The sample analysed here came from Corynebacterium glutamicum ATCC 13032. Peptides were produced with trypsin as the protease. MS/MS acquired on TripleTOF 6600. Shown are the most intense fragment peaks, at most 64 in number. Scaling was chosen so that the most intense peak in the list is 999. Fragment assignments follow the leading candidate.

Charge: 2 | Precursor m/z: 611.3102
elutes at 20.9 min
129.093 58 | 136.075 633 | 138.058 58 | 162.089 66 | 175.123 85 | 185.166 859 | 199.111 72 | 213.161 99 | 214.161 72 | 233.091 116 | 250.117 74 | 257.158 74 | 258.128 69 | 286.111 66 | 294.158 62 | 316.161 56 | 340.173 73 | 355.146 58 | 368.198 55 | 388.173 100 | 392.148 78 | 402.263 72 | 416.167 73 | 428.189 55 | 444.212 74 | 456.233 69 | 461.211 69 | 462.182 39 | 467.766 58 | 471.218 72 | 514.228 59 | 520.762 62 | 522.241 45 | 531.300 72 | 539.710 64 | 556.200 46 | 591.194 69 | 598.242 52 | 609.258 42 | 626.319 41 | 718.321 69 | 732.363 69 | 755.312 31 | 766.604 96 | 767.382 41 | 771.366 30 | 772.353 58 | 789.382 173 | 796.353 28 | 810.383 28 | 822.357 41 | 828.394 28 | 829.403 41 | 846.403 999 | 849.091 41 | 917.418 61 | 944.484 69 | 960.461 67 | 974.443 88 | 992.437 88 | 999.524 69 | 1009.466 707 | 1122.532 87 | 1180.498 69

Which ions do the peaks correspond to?
y6 732.363, y7 +G 789.382, y8 +G 846.403, y9 +Y 1009.466, b2 +VI 213.161, y2-NH3 257.158, y7-H2O 771.366, y7-NH3 772.353, y8-H2O 828.394, y9-NH3 992.437, a2 185.166, internal-NEQV 471.218, Y immonium 136.075

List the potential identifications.
- VIYGGSNEQVR: probable

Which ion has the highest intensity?
Assignment for m/z 846.403: y8, i.e. the last 8 residues (GGSNEQVR), charge 1+.

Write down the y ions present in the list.
y6, y7, y8 and y9.

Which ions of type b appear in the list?
b2.